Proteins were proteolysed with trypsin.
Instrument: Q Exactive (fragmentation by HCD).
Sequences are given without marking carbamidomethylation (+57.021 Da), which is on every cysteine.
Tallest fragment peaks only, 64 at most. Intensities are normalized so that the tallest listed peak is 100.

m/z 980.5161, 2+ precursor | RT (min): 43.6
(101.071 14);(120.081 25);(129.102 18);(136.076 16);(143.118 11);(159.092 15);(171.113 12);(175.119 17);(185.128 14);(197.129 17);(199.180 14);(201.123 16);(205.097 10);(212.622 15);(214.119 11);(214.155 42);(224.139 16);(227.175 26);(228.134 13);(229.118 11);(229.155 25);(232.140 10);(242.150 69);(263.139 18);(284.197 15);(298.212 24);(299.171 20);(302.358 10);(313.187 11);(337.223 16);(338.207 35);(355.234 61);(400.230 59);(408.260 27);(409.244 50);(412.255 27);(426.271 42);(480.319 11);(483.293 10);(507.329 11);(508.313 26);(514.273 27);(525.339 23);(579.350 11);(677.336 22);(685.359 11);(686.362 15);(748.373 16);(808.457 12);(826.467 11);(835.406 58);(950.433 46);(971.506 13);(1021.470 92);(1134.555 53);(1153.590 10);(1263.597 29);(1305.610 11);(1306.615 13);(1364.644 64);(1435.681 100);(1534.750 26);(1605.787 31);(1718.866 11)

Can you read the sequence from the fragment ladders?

From precursor m/z 980.5161 and charge 2+, the neutral mass comes to 1959.018 Da.

y series | from C-terminus | start H2O + H+ (19.018):
y1 175.119: +156.101 = R
y2 232.140: +57.021 = G
y4 400.230: +168.090 = a gap consistent with A + P
y5 514.273: +114.043 = N
y6 677.336: +163.063 = Y
y7 748.373: +71.037 = A
y8 835.406: +87.033 = S
y9 950.433: +115.027 = D
y10 1021.470: +71.037 = A
y11 1134.555: +113.085 = L/I
y12 1263.597: +129.042 = E
y13 1364.644: +101.047 = T
y14 1435.681: +71.037 = A
y15 1534.750: +99.069 = V
y16 1605.787: +71.037 = A
y17 1718.866: +113.079 = L/I
Remainder from the last y ion to MH+: 241.16 = a gap consistent with L/I + Q

Here is the b series, read from the N-terminus and starting from a proton (1.007):
b2 242.150: +241.143 = a gap consistent with L/I + Q
b3 355.234: +113.084 = L/I
b4 426.271: +71.037 = A
b5 525.339: +99.068 = V
b(n) 826.467: +301.128 = residues left unassigned

Sequence with mass gaps: [241.143]LAVATELADSAYN[168.090]GR. L stands for leucine or isoleucine, which have the same mass.

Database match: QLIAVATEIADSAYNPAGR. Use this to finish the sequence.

- QL: calculated 241.143, observed 241.143
- PA: calculated 168.090, observed 168.090
Total: 1959.006 Da calculated, 1959.018 Da from the precursor.

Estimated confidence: near certain
Annotated peaks:
- y1 +R, 175.119
- y2 +G, 232.140
- y4 +PA, 400.230
- y5 +N, 514.273
- y6 +Y, 677.336
- y7 +A, 748.373
- y8 +S, 835.406
- y9 +D, 950.433
- y10 +A, 1021.470
- y11 +I, 1134.555
- y12 +E, 1263.597
- y13 +T, 1364.644
- y14 +A, 1435.681
- y15 +V, 1534.750
- y16 +A, 1605.787
- y17 +I, 1718.866
- b2 +QL, 242.150
- b3 +I, 355.234
- b4 +A, 426.271
- b5 +V, 525.339
- b8 +ATE, 826.467
- b2-H2O, 224.139
- b3-H2O, 337.223
- b3-NH3, 338.207
- b4-H2O, 408.260
- b4-NH3, 409.244
- b5-H2O, 507.329
- b5-NH3, 508.313
- b6-NH3, 579.350
- b8-H2O, 808.457
- a1, 101.071
- a2, 214.155
- prec-H2O++, 971.506
- int AV-CO, 143.118
- int AV, 171.113
- int IA, 185.128
- int LI-CO, 199.180
- int LI, 227.175
- int IAV, 284.197
- int LIA, 298.212
- immonium Y, 136.076